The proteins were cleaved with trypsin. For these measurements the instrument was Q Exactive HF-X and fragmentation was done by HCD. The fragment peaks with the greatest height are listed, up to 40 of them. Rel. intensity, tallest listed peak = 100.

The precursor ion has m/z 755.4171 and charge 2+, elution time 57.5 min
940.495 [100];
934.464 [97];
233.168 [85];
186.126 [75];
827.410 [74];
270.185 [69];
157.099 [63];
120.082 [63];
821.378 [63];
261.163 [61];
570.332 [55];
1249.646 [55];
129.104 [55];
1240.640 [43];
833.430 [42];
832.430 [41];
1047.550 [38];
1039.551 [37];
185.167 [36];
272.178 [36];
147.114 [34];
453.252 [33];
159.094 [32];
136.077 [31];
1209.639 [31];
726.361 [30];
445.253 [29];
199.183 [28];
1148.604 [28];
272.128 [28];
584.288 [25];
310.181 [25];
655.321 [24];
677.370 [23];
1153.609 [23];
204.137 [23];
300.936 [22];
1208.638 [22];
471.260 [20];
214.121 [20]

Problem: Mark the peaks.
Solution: 940.495 y9, 186.126 y2-H2O, 827.410 y8, 270.185 b2, 157.099 b1, 570.332 b5, 129.104 a1, 1240.640 y12, 147.114 y1, 453.252 b4-H2O, 726.361 y7, 584.288 y5, 655.321 y6, 677.370 y13++, 1153.609 y11, 204.137 y2, 471.260 b4, 214.121 internal NV

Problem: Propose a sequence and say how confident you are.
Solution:
  [Carbamyl]-LISNVITAAHNEGK (very likely)